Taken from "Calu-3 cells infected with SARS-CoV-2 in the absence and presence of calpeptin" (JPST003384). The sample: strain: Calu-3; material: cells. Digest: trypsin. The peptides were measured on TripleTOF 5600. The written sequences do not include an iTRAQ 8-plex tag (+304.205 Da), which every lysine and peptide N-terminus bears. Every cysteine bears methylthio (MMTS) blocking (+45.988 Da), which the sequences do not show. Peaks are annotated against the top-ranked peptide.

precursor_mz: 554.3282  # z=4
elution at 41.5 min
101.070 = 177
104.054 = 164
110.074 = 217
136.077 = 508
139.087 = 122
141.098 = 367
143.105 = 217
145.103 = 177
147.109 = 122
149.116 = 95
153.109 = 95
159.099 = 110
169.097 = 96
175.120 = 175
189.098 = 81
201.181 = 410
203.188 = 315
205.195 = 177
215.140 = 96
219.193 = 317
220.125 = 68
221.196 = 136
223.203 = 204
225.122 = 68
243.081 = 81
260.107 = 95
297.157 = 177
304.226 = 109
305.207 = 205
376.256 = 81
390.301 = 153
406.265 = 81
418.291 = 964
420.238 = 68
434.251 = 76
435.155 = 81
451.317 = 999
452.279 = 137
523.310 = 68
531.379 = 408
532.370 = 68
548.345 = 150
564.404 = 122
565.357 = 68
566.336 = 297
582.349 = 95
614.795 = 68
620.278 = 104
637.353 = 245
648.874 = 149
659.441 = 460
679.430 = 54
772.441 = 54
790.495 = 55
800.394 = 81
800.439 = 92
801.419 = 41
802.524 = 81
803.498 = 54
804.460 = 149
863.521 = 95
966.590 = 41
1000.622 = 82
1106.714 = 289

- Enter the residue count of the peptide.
  It has 14 residues.

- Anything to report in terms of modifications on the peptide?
  None to report.

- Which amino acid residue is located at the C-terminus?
  It is lysine (K).

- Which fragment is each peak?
  451.317  y(1)
564.404  y(2)
1000.622  y(6)
648.874  y(9)++
418.291  b(1)
531.379  b(2)
659.441  b(3)
790.495  b(4)
390.301  a(1)
297.157  internal QPA
620.278  internal PAQHGE
101.070  imm(Q)
104.054  imm(M)
110.074  imm(H)

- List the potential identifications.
  LLQMQPAQHGEIIK [99%]

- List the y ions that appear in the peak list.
  y1, y2, y6 and y9.

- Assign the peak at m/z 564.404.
  mz=564.404; ion=y(2); description=the last 2 residues (IK), charge 1+

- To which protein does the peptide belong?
  AP-3 complex subunit beta-1 (AP3B1, O00203), residues 468 to 481 (other genes whose proteins hold it: 1).